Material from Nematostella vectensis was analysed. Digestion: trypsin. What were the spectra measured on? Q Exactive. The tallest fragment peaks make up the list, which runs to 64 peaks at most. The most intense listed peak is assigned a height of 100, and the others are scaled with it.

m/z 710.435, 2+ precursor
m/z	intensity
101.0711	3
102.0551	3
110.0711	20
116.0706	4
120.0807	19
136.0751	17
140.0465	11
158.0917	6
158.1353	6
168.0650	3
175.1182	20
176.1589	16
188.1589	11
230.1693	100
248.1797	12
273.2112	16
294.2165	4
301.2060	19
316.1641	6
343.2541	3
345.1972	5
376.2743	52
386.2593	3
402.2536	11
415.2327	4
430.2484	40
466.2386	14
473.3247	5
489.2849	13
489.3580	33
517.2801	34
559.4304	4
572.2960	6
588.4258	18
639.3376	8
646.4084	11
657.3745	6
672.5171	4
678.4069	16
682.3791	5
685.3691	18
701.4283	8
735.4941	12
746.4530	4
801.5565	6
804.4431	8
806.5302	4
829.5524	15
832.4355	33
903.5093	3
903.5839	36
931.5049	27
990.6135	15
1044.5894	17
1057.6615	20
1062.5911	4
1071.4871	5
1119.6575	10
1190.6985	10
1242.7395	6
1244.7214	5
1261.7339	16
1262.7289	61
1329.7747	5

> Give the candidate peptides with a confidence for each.
- [+229.1629]-AESPAFVLK[+229.1629] | 99%

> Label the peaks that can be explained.
y1 = 376.2743 | y2 = 489.3580 | y3 = 588.4258 | y4 = 735.4941 | y5 = 806.5302 | y6 = 903.5839 | y7 = 990.6135 | y8 = 1119.6575 | b1 = 301.2060 | b2 = 430.2484 | b3 = 517.2801 | b5 = 685.3691 | b6 = 832.4355 | b7 = 931.5049 | b8 = 1044.5894 | a1 = 273.2112 | a2 = 402.2536 | a3 = 489.2849 | a5 = 657.3745 | a6 = 804.4431 | a7 = 903.5093 | precursor-H2O++ = 701.4283 | internal-PAF = 316.1641 | internal-PAFV = 415.2327 | imm E = 102.0551 | imm F = 120.0807 | intact tag = 230.1693

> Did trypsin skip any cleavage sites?
The peptide contains none.